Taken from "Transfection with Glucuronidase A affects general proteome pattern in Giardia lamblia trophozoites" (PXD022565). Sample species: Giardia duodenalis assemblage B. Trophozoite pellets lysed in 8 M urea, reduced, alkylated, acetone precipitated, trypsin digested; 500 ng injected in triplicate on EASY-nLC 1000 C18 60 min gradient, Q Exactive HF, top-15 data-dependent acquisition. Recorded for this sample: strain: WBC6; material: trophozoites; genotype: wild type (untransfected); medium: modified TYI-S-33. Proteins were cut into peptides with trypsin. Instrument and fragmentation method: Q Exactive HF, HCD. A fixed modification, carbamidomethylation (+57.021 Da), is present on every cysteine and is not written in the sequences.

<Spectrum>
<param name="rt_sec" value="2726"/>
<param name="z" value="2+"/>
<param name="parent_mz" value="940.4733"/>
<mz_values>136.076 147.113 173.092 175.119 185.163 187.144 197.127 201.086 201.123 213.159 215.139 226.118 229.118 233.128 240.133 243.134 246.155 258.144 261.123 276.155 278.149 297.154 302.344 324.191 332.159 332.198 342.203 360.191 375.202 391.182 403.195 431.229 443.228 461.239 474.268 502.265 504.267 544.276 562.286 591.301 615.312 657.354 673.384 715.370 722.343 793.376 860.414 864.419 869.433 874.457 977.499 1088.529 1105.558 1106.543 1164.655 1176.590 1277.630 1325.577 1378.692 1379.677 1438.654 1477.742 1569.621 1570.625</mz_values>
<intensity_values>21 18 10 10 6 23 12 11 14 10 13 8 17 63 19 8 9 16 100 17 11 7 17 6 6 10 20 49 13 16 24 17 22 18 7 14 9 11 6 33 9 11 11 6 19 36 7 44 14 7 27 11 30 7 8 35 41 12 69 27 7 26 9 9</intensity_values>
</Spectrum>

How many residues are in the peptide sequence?
Residues: 18.

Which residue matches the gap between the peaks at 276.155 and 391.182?
The gap equals 115.027 and corresponds to aspartate (D), which has a residue mass of 115.027.

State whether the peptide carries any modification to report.
None.

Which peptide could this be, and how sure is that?
AAPYVTTAQLAAMSLDEK [99%]

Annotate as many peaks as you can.
136.076 -> Imm-Y | 147.113 -> y1 | 173.092 -> int(TA) | 201.123 -> int(VT) | 229.118 -> int(LD) | 233.128 -> int(PY-CO) | 240.133 -> b3 | 258.144 -> y2-H2O | 261.123 -> int(PY) | 276.155 -> y2 | 332.159 -> int(APY) | 360.191 -> int(PYV) | 375.202 -> a4 | 391.182 -> y3 | 403.195 -> b4 | 431.229 -> int(APYV) | 461.239 -> int(PYVT) | 474.268 -> a5 | 502.265 -> b5 | 504.267 -> y4 | 544.276 -> y10-H2O++ | 562.286 -> int(PYVTT) | 591.301 -> y5 | 722.343 -> y6 | 793.376 -> y7 | 864.419 -> y8 | 869.433 -> y16++ | 977.499 -> y9 | 1088.529 -> y10-NH3 | 1105.558 -> y10 | 1176.590 -> y11 | 1277.630 -> y12 | 1378.692 -> y13 | 1477.742 -> y14